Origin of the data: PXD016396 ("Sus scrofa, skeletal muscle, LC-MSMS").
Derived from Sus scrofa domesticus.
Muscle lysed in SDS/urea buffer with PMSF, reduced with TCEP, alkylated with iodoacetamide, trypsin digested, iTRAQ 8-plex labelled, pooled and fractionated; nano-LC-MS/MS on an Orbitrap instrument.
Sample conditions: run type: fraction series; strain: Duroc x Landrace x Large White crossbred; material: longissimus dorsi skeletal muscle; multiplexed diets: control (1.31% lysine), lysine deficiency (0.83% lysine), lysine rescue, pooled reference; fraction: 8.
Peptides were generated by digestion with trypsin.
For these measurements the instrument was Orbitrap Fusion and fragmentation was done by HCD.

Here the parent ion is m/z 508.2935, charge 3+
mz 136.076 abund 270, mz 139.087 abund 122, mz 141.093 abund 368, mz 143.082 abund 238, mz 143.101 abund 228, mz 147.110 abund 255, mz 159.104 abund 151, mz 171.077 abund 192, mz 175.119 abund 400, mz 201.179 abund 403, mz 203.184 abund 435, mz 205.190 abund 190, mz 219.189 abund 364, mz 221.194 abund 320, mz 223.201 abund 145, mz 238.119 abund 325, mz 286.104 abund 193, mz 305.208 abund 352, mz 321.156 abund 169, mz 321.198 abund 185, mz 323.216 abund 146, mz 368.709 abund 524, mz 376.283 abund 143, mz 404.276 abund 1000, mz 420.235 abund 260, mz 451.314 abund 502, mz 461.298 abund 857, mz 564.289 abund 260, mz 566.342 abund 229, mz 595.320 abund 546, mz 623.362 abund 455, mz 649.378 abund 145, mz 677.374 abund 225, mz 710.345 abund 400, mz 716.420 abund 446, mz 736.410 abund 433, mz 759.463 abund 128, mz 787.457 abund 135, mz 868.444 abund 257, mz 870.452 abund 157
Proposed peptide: [+304.2054]-VGPTGAP[+15.9949]GDK[+304.2054]
ID confidence: 0.90
Formula: C52[13C]14H111N17[15N]2O21
Calculated monoisotopic mass: 1521.8612 Da
Share of listed intensity explained: 40%
Precursor neutral mass: 1521.859 Da
Peak labels: P[+15.9949]GD internal = 286.104, y(4) 2+ = 368.709, a(1) = 376.283, b(1) = 404.276, y(1) = 451.314, b(2) = 461.298, y(2) = 566.342, y(3) = 623.362, b(5) = 716.420, y(4) = 736.410, a(6) = 759.463, b(6) = 787.457